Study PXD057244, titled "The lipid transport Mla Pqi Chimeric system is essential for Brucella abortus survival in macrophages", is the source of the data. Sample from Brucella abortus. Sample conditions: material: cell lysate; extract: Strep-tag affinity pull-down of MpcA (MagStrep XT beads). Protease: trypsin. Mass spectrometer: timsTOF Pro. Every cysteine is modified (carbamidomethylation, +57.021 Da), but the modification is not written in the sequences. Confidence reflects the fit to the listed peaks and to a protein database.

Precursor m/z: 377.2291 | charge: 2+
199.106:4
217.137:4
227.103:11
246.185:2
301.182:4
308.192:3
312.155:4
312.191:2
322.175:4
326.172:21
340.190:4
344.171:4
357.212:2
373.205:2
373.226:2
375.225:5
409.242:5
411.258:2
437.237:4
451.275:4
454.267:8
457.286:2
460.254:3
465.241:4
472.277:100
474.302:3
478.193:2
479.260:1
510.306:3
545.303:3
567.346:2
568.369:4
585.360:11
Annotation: y2 = 246.19, y3 = 375.23, y4 = 472.28, y5 = 585.36, y3-H2O = 357.21, y4-H2O = 454.27, y5-H2O = 567.35, int PE = 227.10, int PEV = 326.17, int PLPE = 437.24
Peptide: APLPEVK, probability 98%
Formula: C35H60N8O10
Precursor error: +0.5 ppm
Bond coverage: 4 of 6
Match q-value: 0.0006
Source protein: HemY N-terminal domain-containing protein (BruAb1_1861, Q57B11)
Residues: 443-449
Neutral mass: 752.444 Da